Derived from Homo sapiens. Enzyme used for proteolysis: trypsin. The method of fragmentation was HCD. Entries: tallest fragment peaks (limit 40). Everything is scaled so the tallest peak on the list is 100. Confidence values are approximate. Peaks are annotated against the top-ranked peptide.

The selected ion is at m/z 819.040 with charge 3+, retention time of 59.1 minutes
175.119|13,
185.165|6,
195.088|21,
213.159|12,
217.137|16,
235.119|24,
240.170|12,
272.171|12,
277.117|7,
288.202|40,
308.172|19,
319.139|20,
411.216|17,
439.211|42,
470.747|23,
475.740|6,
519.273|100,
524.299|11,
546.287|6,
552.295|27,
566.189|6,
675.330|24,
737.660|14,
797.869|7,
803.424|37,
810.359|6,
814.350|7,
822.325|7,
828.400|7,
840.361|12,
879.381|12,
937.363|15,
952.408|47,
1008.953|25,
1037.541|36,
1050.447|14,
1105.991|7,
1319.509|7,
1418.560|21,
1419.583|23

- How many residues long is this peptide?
  A total of 20 residues.

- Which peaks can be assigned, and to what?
  175.119,y_1
288.202,y_2
546.287,y_4
675.330,y_5
803.424,y_6
470.747,y_7(2+)
1037.541,y_8
519.273,y_8(2+)
814.350,y_13(2+)
952.408,y_15(2+)
1008.953,y_16(2+)
1105.991,y_18(2+)
737.660,y_18(3+)
439.211,b_4
552.295,b_5
828.400,b_7
1418.560,b_12
217.137,a_2
411.216,a_4
524.299,a_5
195.088,internal GH
235.119,internal PH
277.117,internal FE
308.172,internal IGH

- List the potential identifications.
  1) MIGHIFEMNDDDPHKEEEIR, near certain